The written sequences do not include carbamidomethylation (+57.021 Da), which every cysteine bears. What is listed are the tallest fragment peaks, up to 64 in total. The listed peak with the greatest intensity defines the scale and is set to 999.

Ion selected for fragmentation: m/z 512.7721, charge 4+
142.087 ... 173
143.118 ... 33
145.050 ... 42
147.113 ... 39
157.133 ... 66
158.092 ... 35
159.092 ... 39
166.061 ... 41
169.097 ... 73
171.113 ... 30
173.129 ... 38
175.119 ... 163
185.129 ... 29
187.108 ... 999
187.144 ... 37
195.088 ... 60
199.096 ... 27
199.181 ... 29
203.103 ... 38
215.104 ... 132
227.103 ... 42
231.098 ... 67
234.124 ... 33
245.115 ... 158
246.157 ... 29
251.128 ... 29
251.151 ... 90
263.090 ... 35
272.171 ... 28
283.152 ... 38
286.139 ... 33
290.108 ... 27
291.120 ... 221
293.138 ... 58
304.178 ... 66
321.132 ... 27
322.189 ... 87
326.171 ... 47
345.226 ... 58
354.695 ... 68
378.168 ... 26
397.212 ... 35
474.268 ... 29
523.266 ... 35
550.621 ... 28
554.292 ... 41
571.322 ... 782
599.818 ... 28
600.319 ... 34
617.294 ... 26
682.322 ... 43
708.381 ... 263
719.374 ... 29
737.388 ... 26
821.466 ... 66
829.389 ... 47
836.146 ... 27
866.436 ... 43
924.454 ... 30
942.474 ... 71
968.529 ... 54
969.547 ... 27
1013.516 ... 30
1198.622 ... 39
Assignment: DVAIHGGSLTEFLHPEVAR (99%)
Modifications: none | Molecular formula: C91H142N26O28 | Error: +5.2 ppm | Bonds covered: 12 of 18 | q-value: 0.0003 | Measured neutral mass: 2047.059 Da
Matched peaks:
  175.119 y1
  246.157 y2
  345.226 y3
  474.268 y4
  571.322 y5
  708.381 y6
  354.695 y6++
  821.466 y7
  968.529 y8
  1198.622 y10
  599.818 y10++
  550.621 y15+++
  215.104 b2
  286.139 b3
  158.092 y1-NH3
  554.292 y5-NH3
  719.374 y13-H2O++
  187.108 a2
  143.118 internal VA-CO
  157.133 internal AI-CO
  171.113 internal VA
  185.129 internal AI
  195.088 internal HG
  203.103 internal TE-CO
  227.103 internal PE
  231.098 internal TE
  251.151 internal IH
  322.189 internal AIH
  326.171 internal PEV
  378.168 internal TEF
  397.212 internal PEVA
  600.319 y10++ isotope

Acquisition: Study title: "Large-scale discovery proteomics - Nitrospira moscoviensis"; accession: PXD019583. The sample comes from Nitrospira moscoviensis. Sample conditions: strain: M-1; genome: NZ_CP011801.1; material: cells; medium: NOB mineral salts medium with nitrite; setting: membrane bioreactor, steady state; extract: membrane protein fraction (DDM solubilised). Digestion of the proteins employed trypsin. The experiment used Q Exactive as its mass spectrometer.